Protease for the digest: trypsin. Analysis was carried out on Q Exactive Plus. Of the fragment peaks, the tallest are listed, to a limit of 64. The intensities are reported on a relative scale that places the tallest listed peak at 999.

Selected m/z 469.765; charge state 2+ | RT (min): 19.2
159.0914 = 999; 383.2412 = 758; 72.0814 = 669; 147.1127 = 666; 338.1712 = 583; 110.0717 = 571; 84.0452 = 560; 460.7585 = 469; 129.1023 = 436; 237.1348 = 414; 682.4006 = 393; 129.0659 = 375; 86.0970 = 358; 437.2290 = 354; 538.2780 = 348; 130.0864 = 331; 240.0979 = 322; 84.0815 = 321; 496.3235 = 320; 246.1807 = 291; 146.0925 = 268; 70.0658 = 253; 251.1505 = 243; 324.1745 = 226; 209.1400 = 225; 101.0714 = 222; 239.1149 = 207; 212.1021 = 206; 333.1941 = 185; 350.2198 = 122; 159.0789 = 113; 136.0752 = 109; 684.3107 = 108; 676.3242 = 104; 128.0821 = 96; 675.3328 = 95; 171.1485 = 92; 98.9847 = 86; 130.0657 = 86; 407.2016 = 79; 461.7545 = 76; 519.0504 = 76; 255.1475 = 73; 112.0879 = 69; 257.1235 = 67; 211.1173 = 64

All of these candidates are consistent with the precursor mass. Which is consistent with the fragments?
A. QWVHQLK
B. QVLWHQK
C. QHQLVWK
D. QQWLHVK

It is D, QQWLHVK. Counting the matched b and y ions gives 1 for A, 1 for B, 2 for C and 6 for D.

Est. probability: 0.99
Fragment assignments: 72.0814: imm. V | 84.0452: imm. Q-NH3 | 84.0815: imm. K-NH3 | 86.0970: imm. L/I | 101.0714: a1 | 110.0717: imm. H | 129.1023: y1-H2O | 130.0864: y1-NH3 | 147.1127: y1 | 159.0914: imm. W | 209.1400: internal HV-CO | 237.1348: internal HV | 239.1149: b2-H2O | 240.0979: b2-NH3 | 246.1807: y2 | 251.1505: internal LH | 257.1235: b2 | 333.1941: y5-NH3(2+) | 338.1712: b5-H2O(2+) | 350.2198: internal LHV | 383.2412: y3 | 437.2290: internal WLH | 460.7585: p-H2O(2+) | 496.3235: y4 | 538.2780: b4-H2O | 675.3328: b5-H2O | 676.3242: b5-NH3 | 682.4006: y5